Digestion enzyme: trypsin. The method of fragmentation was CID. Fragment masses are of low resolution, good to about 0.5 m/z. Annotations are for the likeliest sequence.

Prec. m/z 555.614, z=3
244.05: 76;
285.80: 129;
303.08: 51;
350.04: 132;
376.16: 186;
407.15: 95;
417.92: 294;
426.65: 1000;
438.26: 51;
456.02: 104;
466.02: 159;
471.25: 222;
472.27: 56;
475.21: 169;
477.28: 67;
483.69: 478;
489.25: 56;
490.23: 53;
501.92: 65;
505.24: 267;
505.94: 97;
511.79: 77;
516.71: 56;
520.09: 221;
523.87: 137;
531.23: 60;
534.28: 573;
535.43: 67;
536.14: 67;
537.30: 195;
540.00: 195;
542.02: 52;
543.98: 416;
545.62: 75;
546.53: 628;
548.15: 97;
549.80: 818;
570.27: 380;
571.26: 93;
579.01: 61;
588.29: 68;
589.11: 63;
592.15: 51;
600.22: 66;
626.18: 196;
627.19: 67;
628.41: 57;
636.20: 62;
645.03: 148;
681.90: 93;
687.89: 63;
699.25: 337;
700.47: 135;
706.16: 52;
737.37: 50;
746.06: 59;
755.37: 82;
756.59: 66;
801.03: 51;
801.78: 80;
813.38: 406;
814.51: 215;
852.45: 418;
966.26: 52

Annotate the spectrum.
303.08 -> y2, 466.02 -> y3, 626.18 -> y4, 755.37 -> y5, 852.45 -> y6, 426.65 -> y6^2+, 966.26 -> y7, 483.69 -> y7^2+, 548.15 -> y8^2+, 471.25 -> b3, 570.27 -> b4, 285.80 -> b4^2+, 699.25 -> b5, 813.38 -> b6, 407.15 -> b6^2+, 456.02 -> b7^2+, 520.09 -> b8^2+, 600.22 -> b9^2+, 681.90 -> b10^2+, 549.80 -> precursor-H2O^3+, 472.27 -> b3 M+1, 571.26 -> b4 M+1, 627.19 -> y4 M+1, 814.51 -> b6 M+1

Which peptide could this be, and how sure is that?
(+229.16)-ALGVENPEC(+57.02)YQR (prob. 99%)

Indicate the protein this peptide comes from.
Major facilitator superfamily domain-containing protein 4A (Mfsd4a, Q6PDC8, Mus musculus), residues 499 to 510.